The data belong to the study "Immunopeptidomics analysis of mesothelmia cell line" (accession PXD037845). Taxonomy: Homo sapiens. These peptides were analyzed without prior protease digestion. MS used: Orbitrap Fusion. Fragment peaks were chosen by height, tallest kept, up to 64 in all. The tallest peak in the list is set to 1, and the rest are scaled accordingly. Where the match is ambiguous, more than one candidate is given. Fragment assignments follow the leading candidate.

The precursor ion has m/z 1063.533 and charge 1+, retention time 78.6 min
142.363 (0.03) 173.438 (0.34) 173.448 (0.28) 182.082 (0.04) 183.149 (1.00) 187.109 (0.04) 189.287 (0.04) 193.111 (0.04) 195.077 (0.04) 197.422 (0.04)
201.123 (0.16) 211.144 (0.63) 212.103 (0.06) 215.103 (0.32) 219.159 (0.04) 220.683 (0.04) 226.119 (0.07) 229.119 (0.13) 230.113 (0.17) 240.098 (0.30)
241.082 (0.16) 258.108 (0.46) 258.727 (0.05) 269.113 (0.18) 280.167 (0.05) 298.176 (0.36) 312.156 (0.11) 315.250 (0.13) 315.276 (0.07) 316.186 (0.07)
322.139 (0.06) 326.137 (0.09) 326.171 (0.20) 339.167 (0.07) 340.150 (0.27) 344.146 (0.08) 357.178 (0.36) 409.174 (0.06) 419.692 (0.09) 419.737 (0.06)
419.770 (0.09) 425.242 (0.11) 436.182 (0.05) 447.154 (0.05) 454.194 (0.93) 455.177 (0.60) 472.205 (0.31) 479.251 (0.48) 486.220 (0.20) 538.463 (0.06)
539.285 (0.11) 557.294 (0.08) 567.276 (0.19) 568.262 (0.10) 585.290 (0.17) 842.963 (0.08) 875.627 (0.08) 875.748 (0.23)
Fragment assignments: 454.194 is b4-H2O+, 455.177 is b4-NH3+, 479.251 is y4+, 258.108 is b2+, 298.176 is PIS internal, 357.178 is b3+, 472.205 is b4+, 326.171 is DLP internal, 567.276 is b5-H2O+, 269.113 is y2+, 230.113 is a2+, 585.290 is b5+, 425.242 is VDLP internal, 568.262 is b5-NH3+, 326.137 is EVD-H2O internal, 344.146 is EVD internal, 557.294 is a5+, 280.167 is PIS-H2O internal, 182.082 is y1+
Ranked matches:
- QEVDLPISY (prob. 99%)
Molecular formula: C48H74N10O17 | Monoisotopic mass: 1062.5233 Da | Share of listed intensity explained: 46% | Backbone bonds with an ion: 6 of 8 | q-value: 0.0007 | Neutral mass: 1062.526 Da | Residues whose order the peaks leave open: Q1-E2, P6-I7